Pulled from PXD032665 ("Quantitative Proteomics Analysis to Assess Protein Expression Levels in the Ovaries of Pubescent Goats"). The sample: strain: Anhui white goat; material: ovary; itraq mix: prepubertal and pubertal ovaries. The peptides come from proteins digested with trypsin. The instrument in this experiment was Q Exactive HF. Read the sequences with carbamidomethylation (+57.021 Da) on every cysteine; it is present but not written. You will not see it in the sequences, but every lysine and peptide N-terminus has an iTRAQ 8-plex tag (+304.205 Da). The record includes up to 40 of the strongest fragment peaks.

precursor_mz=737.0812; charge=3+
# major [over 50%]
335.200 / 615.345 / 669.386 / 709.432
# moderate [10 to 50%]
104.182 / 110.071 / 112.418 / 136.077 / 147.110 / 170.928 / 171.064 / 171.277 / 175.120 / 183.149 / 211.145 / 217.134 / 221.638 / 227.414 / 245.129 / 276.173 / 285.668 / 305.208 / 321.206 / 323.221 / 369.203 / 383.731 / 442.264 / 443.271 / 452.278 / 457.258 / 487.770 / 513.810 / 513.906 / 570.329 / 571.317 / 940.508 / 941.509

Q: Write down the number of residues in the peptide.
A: The peptide is 18 residues long.

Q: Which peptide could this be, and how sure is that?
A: HAGVPFLGSVPLDPELTR
ID confidence: firm, 99%

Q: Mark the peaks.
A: y1 = 175.12, y5 = 615.35, y8 = 940.51, b1 = 442.26, b1^2+ = 221.64, b3 = 570.33, b3^2+ = 285.67, b4 = 669.39, b4^2+ = 335.20, b5^2+ = 383.73, b6^2+ = 457.26, b7^2+ = 513.81, internal PL-28 = 183.15, internal PL = 211.15, internal PF-28 = 217.13, internal PF = 245.13, imm. H = 110.07

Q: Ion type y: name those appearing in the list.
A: y1, y5 and y8.

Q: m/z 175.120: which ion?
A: At m/z 175.120 the ion is y1, which denotes the last residue (R), charge 1+.

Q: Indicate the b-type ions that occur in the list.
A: b1, b3, b4, b5, b6 and b7.

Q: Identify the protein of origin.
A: Cytosolic Fe-S cluster assembly factor NUBP2 (NUBP2, A0A8C2RY00), residues 220 to 237.